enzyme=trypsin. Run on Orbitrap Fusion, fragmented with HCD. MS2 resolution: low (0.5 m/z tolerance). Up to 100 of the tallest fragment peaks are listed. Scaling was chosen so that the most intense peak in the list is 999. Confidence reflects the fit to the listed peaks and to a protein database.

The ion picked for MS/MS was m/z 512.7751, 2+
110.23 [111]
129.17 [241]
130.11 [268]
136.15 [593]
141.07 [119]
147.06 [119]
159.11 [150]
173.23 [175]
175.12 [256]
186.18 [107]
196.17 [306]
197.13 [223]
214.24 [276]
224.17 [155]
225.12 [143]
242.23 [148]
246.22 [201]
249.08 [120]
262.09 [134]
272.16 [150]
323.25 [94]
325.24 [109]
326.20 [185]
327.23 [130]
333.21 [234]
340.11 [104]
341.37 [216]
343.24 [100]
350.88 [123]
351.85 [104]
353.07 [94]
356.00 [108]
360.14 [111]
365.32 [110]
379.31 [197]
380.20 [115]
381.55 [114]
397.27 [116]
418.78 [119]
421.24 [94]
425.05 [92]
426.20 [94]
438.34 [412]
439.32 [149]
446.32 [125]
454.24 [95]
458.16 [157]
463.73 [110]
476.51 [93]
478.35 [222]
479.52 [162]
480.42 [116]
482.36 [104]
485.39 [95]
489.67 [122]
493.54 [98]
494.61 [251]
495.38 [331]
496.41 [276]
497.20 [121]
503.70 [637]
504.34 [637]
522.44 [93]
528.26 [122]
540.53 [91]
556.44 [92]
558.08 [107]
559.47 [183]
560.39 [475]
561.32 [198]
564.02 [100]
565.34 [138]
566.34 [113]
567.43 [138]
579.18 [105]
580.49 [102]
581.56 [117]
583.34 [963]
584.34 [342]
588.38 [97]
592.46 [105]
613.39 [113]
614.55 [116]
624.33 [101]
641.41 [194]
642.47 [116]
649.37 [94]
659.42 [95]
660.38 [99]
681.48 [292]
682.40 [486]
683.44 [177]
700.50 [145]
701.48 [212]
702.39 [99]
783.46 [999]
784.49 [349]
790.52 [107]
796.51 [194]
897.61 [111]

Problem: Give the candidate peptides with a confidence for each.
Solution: QLTVSYASR
Assignment confidence: 99%
Also possible: none

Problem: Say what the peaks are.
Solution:
m/z 136.15: imm. Y
m/z 175.12: y(1)
m/z 214.24: a(2)
m/z 224.17: b(2)-H2O
m/z 242.23: b(2)
m/z 325.24: b(3)-H2O
m/z 326.20: b(3)-NH3
m/z 333.21: y(3)
m/z 343.24: b(3)
m/z 503.70: prec-H2O++
m/z 565.34: y(5)-H2O
m/z 583.34: y(5)
m/z 584.34: y(5) isotope
m/z 682.40: y(6)
m/z 683.44: y(6) isotope
m/z 783.46: y(7)
m/z 784.49: y(7) isotope

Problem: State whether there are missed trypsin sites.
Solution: No site was missed.

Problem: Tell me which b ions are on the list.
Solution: b2 and b3.